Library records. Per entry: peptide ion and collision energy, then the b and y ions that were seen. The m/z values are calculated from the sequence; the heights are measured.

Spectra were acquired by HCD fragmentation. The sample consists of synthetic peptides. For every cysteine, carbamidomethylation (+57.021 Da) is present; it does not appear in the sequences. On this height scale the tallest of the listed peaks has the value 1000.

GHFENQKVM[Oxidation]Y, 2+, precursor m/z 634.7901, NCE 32
182.081	20 = y1+
195.088	1000 = b2+
329.117	190 = y2+
342.156	270 = b3+
428.185	30 = y3+
470.735	60 = b8++
471.199	70 = b4+
544.253	40 = b9++
556.280	80 = y4+
585.242	90 = b5+
606.279	50 = y9++
684.339	30 = y5+
713.300	120 = b6+
798.381	60 = y6+
841.395	80 = b7+
927.424	80 = y7+
940.464	70 = b8+
1074.492	140 = y8+

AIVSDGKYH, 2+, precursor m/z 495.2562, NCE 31
156.077	170 = y1+
185.128	850 = b2+
284.197	130 = b3+
310.145	10 = y5++
319.140	190 = y2+
353.661	140 = y6++
371.229	20 = b4+
403.196	530 = y7++
447.235	30 = y3+
459.738	80 = y8++
486.256	60 = b5+
504.257	210 = y4+
543.277	10 = b6+
619.283	250 = y5+
706.315	1000 = y6+
805.384	990 = y7+
834.436	20 = b8+

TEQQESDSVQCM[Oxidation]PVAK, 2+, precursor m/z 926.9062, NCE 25
218.150	344 = y2+
359.156	266 = b3+
414.271	1000 = y4+
487.215	266 = b4+
616.257	266 = b5+
703.289	203 = b6+
721.337	391 = y6+
811.861	609 = y14++
818.316	188 = b7+
849.396	812 = y7+
948.464	266 = y8+
1035.496	438 = y9+
1150.523	188 = y10+
1237.555	938 = y11+
1366.598	547 = y12+
1494.656	266 = y13+
1635.662	156 = b14+

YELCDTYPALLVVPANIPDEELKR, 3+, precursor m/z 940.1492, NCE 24
175.119	20 = y1+
293.113	460 = b2+
406.197	150 = b3+
443.735	30 = y7++
557.299	10 = y9++
566.228	70 = b4+
641.344	710 = y11++
674.383	30 = y5+
681.255	50 = b5+
690.878	240 = y12++
740.412	60 = y13++
782.303	60 = b6+
796.954	50 = y14++
853.496	40 = y15++
886.463	280 = y7+
889.015	20 = y16++
937.541	780 = y17++
945.366	140 = b7+
999.547	30 = y8+
1019.073	220 = y18++
1069.596	160 = y19++
1113.456	70 = b9+
1113.590	40 = y9+
1127.110	270 = y20++
1184.627	30 = y10+
1207.125	360 = y21++
1226.540	170 = b10+
1263.667	270 = y22++
1281.680	1000 = y11+
1328.189	20 = y23++
1339.624	100 = b11+
1380.748	160 = y12+
1438.692	50 = b12+
1479.817	50 = y13+
1537.761	50 = b13+
1592.901	10 = y14+

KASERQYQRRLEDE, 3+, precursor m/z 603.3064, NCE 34
148.060	1000 = y1+
200.139	333 = b2+
263.087	667 = y2+
416.214	667 = b4+
574.302	667 = b9++
618.802	667 = y9++
652.353	333 = b10++
696.853	1000 = y10++
804.890	667 = y12++
840.408	667 = y13++

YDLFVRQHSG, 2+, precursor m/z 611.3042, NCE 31
163.071	299 = y2+
279.098	880 = b2+
300.130	194 = y3+
392.182	478 = b3+
415.717	194 = y7++
428.189	60 = y4+
472.259	1000 = y8++
529.773	373 = y9++
530.272	672 = b8++
539.250	90 = b4+
573.788	522 = b9++
584.290	478 = y5+
683.358	687 = y6+
830.427	821 = y7+
922.478	239 = b7+
943.511	358 = y8+
1058.538	254 = y9+
1059.537	284 = b8+

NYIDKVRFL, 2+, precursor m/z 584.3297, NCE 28
132.102	20 = y1+
278.114	610 = b2+
279.170	50 = y2+
331.721	40 = y5++
389.235	50 = y6++
391.198	230 = b3+
435.271	170 = y3+
445.248	110 = b7++
445.777	360 = y7++
506.225	60 = b4+
518.782	80 = b8++
527.308	380 = y8++
534.340	250 = y4+
662.435	380 = y5+
733.388	40 = b6+
777.462	1000 = y6+
889.489	20 = b7+
890.546	870 = y7+
1053.609	30 = y8+

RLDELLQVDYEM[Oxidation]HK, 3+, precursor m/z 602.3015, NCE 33
147.113	40 = y1+
284.172	90 = y2+
362.160	70 = y5++
370.719	50 = b6++
385.219	70 = b3+
419.674	60 = y6++
431.207	80 = y3+
469.208	40 = y7++
514.262	410 = b4+
560.250	80 = y4+
627.346	1000 = b5+
723.313	170 = y5+
740.430	550 = b6+
838.340	340 = y6+
868.489	370 = b7+
937.408	230 = y7+
967.557	20 = b8+
1065.467	60 = y8+
1082.584	50 = b9+

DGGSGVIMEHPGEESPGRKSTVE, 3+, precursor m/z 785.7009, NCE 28
148.060	30 = y1+
173.056	120 = b2+
230.077	170 = b3+
247.129	20 = y2+
317.109	80 = b4+
374.131	130 = b5+
437.243	30 = y8++
473.199	200 = b6+
480.759	50 = y9++
545.280	30 = y10++
586.283	60 = b7+
638.312	10 = y12++
686.839	360 = y13++
717.324	20 = b8+
755.368	240 = y14++
819.890	190 = y15++
846.366	20 = b9+
873.479	70 = y8+
885.410	590 = y16++
941.952	1000 = y17++
960.511	40 = y9+
983.425	30 = b10+
991.486	140 = y18++
1019.997	330 = y19++
1054.987	30 = b21++
1063.513	110 = y20++
1089.553	30 = y10+
1092.024	40 = y21++
1275.618	20 = y12+
1372.670	90 = y13+

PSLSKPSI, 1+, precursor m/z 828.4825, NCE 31
185.092	360 = b2+
298.176	500 = b3+
316.187	350 = y3+
385.208	750 = b4+
444.282	180 = y4+
513.303	1000 = b5+
531.314	110 = y5+
644.398	50 = y6+
697.388	50 = b7+

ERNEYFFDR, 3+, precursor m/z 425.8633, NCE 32
175.119	660 = y1+
219.111	40 = y3++
265.122	30 = b4++
286.151	70 = b2+
290.146	250 = y2+
292.645	20 = y4++
400.194	180 = b3+
420.188	90 = b6++
437.214	960 = y3+
529.237	1000 = b4+
584.283	790 = y4+
692.300	310 = b5+
747.346	60 = y5+
839.368	20 = b6+

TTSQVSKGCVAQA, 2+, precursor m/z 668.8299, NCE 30
203.103	980 = b2+
218.114	706 = y2+
289.151	412 = y3+
418.193	353 = b4+
517.262	471 = b5+
604.294	177 = b6+
624.306	294 = b12++
820.398	1000 = y8+
919.467	647 = y9+
949.441	373 = b9+
1048.509	569 = b10+
1119.546	627 = b11+
1134.557	510 = y11+

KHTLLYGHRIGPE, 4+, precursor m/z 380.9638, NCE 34
133.584	54 = b2++
148.060	196 = y1+
184.108	36 = b3++
240.650	36 = b4++
245.113	696 = y2+
266.161	339 = b2+
297.192	54 = b5++
302.135	303 = y3+
354.693	768 = y6++
367.209	214 = b3+
369.545	107 = b9+++
378.724	36 = b6++
383.204	750 = y7++
407.240	54 = b10+++
415.219	71 = y4+
426.247	161 = b11+++
464.735	1000 = y8++
475.764	36 = b8++
480.293	125 = b4+
553.815	71 = b9++
571.320	393 = y5+
577.819	36 = y10++
593.377	54 = b5+
628.343	54 = y11++
708.379	179 = y6+
765.400	607 = y7+
928.464	196 = y8+